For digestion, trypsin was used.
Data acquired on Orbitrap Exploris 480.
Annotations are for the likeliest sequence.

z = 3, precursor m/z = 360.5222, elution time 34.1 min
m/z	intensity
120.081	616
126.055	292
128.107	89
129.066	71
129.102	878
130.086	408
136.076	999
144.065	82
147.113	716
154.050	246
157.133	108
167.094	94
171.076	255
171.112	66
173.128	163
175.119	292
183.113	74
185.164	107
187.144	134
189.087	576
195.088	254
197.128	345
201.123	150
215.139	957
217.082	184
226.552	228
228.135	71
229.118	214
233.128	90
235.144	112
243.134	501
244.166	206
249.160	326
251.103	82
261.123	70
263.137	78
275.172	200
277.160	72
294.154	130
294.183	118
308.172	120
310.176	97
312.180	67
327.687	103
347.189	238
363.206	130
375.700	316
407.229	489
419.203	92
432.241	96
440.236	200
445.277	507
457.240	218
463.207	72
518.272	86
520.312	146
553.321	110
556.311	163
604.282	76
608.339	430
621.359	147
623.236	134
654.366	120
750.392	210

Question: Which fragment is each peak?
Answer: 147.113: y1 +K, 294.183: y2 +F, 457.240: y3 +Y, 556.311: y4 +V, 347.189: y5²⁺ +H, 750.392: y6 +G, 375.700: y6²⁺, 432.241: y7²⁺ +I, 217.082: b2 +SE, 129.102: y1-H2O, 130.086: y1-NH3, 189.087: a2, 294.154: GHV internal, 308.172: IGH internal, 120.081: Imm-F, 136.076: Imm-Y

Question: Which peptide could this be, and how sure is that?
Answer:
- SEIGHVYFK, probability 0.99

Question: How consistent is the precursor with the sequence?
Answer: The m/z calculates to 360.5222, so the error is 0.0 ppm.